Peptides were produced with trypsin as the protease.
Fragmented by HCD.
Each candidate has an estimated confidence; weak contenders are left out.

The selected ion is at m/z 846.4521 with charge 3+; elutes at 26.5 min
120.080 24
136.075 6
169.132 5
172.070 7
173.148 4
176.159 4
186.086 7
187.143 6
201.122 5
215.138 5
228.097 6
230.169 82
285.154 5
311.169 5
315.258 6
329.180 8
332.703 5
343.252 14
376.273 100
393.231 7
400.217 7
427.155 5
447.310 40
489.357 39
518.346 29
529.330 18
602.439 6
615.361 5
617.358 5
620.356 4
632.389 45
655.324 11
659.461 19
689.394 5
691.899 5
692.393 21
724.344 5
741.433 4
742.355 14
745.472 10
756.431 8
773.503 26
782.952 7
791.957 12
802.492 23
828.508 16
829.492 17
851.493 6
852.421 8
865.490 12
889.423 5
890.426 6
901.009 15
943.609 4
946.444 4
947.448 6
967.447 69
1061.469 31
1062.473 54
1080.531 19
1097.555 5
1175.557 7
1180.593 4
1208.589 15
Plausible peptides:
1. [+229.1629]-LWYC[+57.0215]DLQQGSNGINGILK[+229.1629] (prob. 99%)
Calculated mass: 2536.3514 Da | Precursor mass error: -6.7 ppm | Share of listed intensity explained: 47% | Residues whose order the peaks leave open: Q8-N11, G12-I13
Annotated peaks: {"136.08": "Imm-Y", "230.17": "cleaved tag", "285.15": "int NGI", "315.26": "a1", "343.25": "b1", "376.27": "y1", "489.36": "y2", "529.33": "b2", "602.44": "y3", "659.46": "y4", "692.39": "b3", "773.50": "y5", "852.42": "b4", "943.61": "y7", "967.45": "b5", "1080.53": "b6", "1180.59": "a7", "1208.59": "b7"}